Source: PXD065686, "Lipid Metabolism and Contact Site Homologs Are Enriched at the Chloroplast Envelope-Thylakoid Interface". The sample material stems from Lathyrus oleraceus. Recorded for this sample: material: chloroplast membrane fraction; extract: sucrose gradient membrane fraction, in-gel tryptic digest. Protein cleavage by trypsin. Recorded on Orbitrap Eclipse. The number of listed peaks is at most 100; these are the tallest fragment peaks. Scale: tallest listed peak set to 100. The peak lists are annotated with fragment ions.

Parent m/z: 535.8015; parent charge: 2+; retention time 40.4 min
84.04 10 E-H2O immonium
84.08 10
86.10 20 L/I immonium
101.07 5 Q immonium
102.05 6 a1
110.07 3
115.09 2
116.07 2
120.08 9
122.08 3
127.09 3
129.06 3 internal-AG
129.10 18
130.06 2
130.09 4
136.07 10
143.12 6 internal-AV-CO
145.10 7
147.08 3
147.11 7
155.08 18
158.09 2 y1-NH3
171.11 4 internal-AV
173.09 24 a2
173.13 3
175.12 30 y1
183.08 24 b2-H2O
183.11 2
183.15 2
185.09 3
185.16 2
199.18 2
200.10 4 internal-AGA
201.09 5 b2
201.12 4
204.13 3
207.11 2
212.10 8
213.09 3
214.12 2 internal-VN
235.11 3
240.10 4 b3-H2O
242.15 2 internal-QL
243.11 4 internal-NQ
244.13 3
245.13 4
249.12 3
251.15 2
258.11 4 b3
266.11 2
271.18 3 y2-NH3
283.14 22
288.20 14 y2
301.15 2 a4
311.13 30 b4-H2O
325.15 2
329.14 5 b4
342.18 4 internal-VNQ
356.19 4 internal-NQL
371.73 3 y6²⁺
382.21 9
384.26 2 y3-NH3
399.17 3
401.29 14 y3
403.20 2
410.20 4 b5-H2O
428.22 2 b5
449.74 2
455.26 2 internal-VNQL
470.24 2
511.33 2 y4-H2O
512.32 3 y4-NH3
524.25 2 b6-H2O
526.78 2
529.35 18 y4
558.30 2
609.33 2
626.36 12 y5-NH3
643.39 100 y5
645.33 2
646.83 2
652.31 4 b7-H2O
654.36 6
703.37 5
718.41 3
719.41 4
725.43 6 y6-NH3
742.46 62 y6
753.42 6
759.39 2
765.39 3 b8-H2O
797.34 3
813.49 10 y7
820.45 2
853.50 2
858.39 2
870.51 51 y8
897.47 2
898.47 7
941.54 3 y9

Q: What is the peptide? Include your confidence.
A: EAGAVNQLIR (confident)

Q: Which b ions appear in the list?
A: b2, b3, b4 and b5.

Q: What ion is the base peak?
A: m/z 643.39 is identified as y5, representing the last 5 residues (NQLIR), charge 1+.

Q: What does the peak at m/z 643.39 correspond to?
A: The peak at m/z 643.39 comes from y5, that is, the last 5 residues (NQLIR), charge 1+.